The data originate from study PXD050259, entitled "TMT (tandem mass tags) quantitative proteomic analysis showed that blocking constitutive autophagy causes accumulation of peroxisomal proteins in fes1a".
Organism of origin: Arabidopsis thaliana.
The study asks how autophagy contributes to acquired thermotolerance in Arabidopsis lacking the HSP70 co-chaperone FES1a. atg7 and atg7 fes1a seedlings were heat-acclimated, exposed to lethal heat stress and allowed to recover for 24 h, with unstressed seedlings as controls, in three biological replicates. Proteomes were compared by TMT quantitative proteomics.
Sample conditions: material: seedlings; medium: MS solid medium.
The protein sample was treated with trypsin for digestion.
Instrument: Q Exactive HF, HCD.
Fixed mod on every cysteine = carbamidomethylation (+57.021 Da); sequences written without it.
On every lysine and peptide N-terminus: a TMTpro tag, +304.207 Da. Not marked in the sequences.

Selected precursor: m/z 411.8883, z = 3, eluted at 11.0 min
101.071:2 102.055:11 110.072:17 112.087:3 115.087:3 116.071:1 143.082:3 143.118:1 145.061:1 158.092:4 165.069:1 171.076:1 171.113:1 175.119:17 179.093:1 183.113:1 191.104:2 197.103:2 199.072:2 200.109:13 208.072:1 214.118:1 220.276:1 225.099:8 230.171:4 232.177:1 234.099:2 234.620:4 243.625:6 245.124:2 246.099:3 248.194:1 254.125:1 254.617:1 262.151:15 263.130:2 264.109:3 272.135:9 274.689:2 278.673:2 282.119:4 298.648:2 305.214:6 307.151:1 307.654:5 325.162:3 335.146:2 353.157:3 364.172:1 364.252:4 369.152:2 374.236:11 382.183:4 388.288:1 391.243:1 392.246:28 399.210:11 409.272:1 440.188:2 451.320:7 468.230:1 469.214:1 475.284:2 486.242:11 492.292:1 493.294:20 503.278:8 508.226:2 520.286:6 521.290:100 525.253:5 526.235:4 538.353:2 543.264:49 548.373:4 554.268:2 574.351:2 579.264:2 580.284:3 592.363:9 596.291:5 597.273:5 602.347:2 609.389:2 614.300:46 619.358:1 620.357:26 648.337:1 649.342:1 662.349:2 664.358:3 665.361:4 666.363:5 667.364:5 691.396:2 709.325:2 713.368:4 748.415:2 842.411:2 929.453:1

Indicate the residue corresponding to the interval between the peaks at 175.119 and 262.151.
The residue mass of serine (S) is 87.032, which matches the gap of 87.032.

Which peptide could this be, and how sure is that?
1) SEVAGSHSR (confidence 99%)

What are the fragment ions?
y1 +R 175.119
y2 +S 262.151
y3 +H 399.210
y3²⁺ 200.109
y4 +S 486.242
y4²⁺ 243.625
y5 +G 543.264
y5²⁺ 272.135
y6 +A 614.300
y6²⁺ 307.654
y7 +V 713.368
y8 +E 842.411
b1 +S 392.246
b2 +E 521.290
b3 +V 620.357
b4 +A 691.396
b5 +G 748.415
y1-NH3 158.092
y2-NH3 245.124
y3-NH3 382.183
y3-H2O²⁺ 191.104
y4-H2O 468.230
y4-NH3 469.214
y4-H2O²⁺ 234.620
y5-H2O 525.253
y5-NH3 526.235
y5-H2O²⁺ 263.130
y6-H2O 596.291
y6-NH3 597.273
y6-H2O²⁺ 298.648
b2-H2O 503.278
b3-H2O 602.347
a1 364.252
a2 493.294
a3 592.363
internal VA-CO 143.118
internal GS 145.061
internal VA 171.113
internal SH-CO 197.103
internal SH 225.099
internal GSH-H2O 264.109
internal GSH 282.119
internal AGSH 353.157
internal GSHS 369.152
immonium E 102.055
immonium H 110.072
immonium R-NH3 112.087
intact tag 305.214

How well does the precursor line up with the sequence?
A theoretical m/z of 411.8884 puts the error at -0.3 ppm.

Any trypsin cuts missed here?
Missed cleavages: none.

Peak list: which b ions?
b1, b2, b3, b4 and b5.

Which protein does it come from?
NAD(P)-binding Rossmann-fold superfamily protein (At5g15910, Q949S7), residues 32 to 40; it is shared, with other genes numbering 3.